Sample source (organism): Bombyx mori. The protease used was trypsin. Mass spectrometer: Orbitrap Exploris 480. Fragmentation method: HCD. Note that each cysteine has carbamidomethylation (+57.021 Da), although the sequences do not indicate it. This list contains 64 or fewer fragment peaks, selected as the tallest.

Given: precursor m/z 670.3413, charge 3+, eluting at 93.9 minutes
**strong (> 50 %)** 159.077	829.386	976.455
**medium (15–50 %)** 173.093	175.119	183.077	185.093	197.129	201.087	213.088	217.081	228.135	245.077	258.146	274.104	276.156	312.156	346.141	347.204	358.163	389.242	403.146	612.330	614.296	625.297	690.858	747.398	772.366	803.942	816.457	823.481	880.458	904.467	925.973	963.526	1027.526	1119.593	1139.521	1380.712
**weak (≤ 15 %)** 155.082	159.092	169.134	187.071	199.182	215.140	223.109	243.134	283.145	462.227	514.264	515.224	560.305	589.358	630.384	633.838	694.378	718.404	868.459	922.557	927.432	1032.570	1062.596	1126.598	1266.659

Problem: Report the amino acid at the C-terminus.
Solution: Residue: lysine (K).

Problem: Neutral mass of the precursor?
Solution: The m/z less the proton mass (1.00728), all multiplied by 3, is 2008.002 Da.

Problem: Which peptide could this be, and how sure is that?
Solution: SADELLNFSKGEESLLEK
Conf.: very high, 99%

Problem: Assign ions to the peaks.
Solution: 159.077: b2 | 258.146: y2-H2O | 274.104: b3 | 276.156: y2 | 358.163: internal DEL | 389.242: y3 | 403.146: b4 | 560.305: y10^2 | 589.358: y5 | 633.838: y11^2 | 690.858: y12^2 | 718.404: y6 | 747.398: y13^2 | 803.942: y14^2 | 868.459: y15^2 | 904.467: y8 | 925.973: y16^2 | 1032.570: y9 | 1119.593: y10 | 1266.659: y11 | 1380.712: y12

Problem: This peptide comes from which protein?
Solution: T-complex protein 1 subunit theta (791084, A1YM11), residues 261 to 278.

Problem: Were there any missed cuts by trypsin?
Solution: Missed after K10; count 1.

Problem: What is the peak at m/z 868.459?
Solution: The ion y15^2 gives the peak at m/z 868.459; it corresponds to the last 15 residues (ELLNFSKGEESLLEK), charge 2+.